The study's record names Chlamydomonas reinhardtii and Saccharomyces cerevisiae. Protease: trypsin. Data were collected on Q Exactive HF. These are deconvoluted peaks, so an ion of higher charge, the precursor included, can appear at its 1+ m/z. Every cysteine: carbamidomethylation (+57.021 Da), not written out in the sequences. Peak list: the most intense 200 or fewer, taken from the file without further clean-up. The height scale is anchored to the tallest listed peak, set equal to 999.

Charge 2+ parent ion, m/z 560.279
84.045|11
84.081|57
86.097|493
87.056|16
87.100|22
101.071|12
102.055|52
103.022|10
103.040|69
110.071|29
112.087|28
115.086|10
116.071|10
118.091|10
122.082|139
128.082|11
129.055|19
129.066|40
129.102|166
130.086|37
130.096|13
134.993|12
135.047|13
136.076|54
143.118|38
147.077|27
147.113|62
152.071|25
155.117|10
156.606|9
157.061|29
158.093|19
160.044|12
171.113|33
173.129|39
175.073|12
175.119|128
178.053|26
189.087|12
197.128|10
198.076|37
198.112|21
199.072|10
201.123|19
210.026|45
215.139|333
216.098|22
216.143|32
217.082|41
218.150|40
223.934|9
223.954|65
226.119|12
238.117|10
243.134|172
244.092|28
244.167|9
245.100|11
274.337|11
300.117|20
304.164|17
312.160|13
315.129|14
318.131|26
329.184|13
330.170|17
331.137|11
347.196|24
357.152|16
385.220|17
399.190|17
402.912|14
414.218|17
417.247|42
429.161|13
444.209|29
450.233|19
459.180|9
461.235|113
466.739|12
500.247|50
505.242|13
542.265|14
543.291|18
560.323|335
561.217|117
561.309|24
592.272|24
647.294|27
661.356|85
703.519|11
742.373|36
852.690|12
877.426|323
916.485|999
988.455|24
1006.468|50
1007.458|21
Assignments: 84.045 -> E-H2O immonium; 84.081 -> K-NH3 immonium; 86.097 -> L/I immonium; 87.056 -> N immonium; 87.100 -> L/I immonium M+1; 102.055 -> E immonium; 129.102 -> y1-H2O; 130.086 -> y1-NH3; 147.113 -> y1; 201.123 -> y2-NH3; 215.139 -> a2; 216.143 -> a2 M+1; 218.150 -> y2; 243.134 -> b2; 300.117 -> int(SET-H2O); 315.129 -> int(NEA); 318.131 -> int(SET); 329.184 -> y3-H2O; 330.170 -> b3; 347.196 -> y3; 444.209 -> y4-NH3; 461.235 -> y4; 661.356 -> y6; 877.426 -> y8; 988.455 -> y9-H2O; 1006.468 -> y9
Peptide: IESETVNEAK, 99%
PTMs: none
Molecular formula: C46H78N12O20
Calculated monoisotopic mass: 1118.5455 Da
Bonds covered: 8 of 9
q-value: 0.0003
Neutral mass: 1118.543 Da